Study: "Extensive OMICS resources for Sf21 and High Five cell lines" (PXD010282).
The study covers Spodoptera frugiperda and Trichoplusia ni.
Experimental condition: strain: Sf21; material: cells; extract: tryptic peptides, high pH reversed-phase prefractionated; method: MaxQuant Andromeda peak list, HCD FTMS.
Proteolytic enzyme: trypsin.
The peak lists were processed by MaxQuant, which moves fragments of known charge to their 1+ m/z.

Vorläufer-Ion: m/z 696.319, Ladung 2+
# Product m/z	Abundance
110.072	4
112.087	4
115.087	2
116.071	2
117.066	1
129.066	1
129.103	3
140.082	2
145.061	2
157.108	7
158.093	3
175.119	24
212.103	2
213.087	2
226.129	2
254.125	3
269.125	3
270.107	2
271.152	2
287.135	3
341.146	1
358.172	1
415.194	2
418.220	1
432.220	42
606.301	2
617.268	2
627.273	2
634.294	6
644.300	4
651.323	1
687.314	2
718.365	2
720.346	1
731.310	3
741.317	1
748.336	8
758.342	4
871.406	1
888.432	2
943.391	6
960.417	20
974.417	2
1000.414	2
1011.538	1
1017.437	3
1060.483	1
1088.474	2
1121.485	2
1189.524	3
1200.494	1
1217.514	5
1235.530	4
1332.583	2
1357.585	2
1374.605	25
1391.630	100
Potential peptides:
  RNFSENPDGAER [secure]
Mods: none
Measured neutral mass: 1390.623 Da
Order not fixed by the main ion series: S4-E5, P7-D8
Assignments: 1391.63 prec, 432.22 y4, 175.12 y1, 960.42 b8, 748.34 b6, 157.11 y1-H2O, 943.39 b8-NH3, 634.29 b5, 1217.51 b11, 1235.53 y11, 758.34 y7, 112.09 R-NH3 immonium, 644.30 y6, 731.31 b6-NH3, 158.09 y1-NH3, 254.13 b2-NH3, 287.14 y2-NH3, 1189.52 a11, 1017.44 b9, 1121.49 y10, 270.11 int(PDG), 974.42 y9, 415.19 y4-NH3, 213.09 int(PD), 687.31 prec-H2O^2, 617.27 b5-NH3, 212.10 int(NP), 1088.47 b10, 606.30 a5, 627.27 y6-NH3, 271.15 b2, 1000.41 b9-NH3, 1060.48 a10, 741.32 y7-NH3, 1200.49 b11-NH3, 358.17 y3-NH3, 341.15 int(ENP), 129.07 int(GA), 720.35 a6, 418.22 b3